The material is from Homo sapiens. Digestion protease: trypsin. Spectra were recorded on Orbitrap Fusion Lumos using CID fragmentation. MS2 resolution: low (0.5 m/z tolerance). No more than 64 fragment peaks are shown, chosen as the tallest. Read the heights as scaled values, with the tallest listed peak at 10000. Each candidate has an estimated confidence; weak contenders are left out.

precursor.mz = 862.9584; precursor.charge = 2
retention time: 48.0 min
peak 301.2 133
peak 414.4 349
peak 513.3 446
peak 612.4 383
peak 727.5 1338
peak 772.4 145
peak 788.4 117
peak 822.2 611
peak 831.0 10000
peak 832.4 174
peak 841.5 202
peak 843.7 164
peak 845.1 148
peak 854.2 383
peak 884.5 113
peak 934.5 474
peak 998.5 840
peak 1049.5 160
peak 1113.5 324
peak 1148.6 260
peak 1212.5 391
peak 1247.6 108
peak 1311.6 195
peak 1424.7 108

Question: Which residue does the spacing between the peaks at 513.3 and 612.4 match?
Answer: The separation is 99.1, consistent with valine (V) at residue mass 99.1.

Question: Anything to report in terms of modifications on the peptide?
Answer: Yes, the peptide has a TMT 6/10/11-plex tag on the N-terminus, oxidation on M10, carbamidomethylation on C11 and a TMT 6/10/11-plex tag on K12.

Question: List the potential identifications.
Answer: {"[+229.1629]-ALVVDNGSGM[+15.9949]C[+57.0215]K[+229.1629]": 0.99}

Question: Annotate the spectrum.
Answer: [(301.2, "b1"), (414.4, "b2"), (513.3, "b3"), (612.4, "b4"), (727.5, "b5"), (841.5, "b6"), (854.2, "p-H2O(2+)"), (998.5, "y7"), (1113.5, "y8"), (1212.5, "y9"), (1311.6, "y10"), (1424.7, "y11")]